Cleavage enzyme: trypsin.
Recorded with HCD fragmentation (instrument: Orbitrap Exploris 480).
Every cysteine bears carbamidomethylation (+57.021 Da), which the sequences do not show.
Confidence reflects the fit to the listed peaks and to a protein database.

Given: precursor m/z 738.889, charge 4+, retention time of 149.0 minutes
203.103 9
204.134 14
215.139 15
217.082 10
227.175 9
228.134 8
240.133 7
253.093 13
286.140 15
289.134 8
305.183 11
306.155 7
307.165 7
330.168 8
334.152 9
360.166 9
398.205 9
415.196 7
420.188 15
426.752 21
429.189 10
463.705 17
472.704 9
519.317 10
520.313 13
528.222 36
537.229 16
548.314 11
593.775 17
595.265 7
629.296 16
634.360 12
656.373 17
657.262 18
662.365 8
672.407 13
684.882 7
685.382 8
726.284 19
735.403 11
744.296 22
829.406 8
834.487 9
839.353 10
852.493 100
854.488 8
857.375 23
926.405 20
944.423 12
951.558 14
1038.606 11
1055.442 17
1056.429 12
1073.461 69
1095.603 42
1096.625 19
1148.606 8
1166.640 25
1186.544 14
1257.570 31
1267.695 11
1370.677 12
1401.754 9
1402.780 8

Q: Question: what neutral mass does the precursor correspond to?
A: 2951.527 Da, where the mass equals 4 times (m/z − 1.00728).

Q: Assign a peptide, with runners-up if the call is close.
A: HDFQESLSELALLTTTAGSVPVHTLTGK (confidence 99%)

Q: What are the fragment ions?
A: 203.103 -> int TT | 204.134 -> y2 | 215.139 -> int LT | 217.082 -> int ES | 227.175 -> int LL | 253.093 -> b2 | 305.183 -> y3 | 330.168 -> int ESL | 420.188 -> b7-H2O++ | 426.752 -> y8++ | 429.189 -> b7++ | 463.705 -> b8-H2O++ | 472.704 -> b8++ | 519.317 -> y5 | 528.222 -> b4 | 537.229 -> b9++ | 548.314 -> y11++ | 593.775 -> b10++ | 629.296 -> b11++ | 634.360 -> y13++ | 656.373 -> y6 | 657.262 -> b5 | 684.882 -> y14++ | 685.382 -> y14++ iso1 | 726.284 -> b6-H2O | 735.403 -> y15++ | 744.296 -> b6 | 834.487 -> y8-H2O | 839.353 -> b7-H2O | 852.493 -> y8 | 857.375 -> b7 | 926.405 -> b8-H2O | 944.423 -> b8 | 951.558 -> y9 | 1038.606 -> y10 | 1055.442 -> b9-H2O | 1056.429 -> b9-NH3 | 1073.461 -> b9 | 1095.603 -> y11 | 1096.625 -> y22-NH3++ | 1166.640 -> y12 | 1186.544 -> b10 | 1257.570 -> b11 | 1267.695 -> y13 | 1370.677 -> b12

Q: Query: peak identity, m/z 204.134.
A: m/z 204.134, ion y2, the last 2 residues (GK), charge 1+.

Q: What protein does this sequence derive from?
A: GTPase HflX (hflX, Q1LLJ7), residues 24 to 51.

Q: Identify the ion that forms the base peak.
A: Ion: y8. m/z: 852.493. Corresponds to the last 8 residues (PVHTLTGK), charge 1+.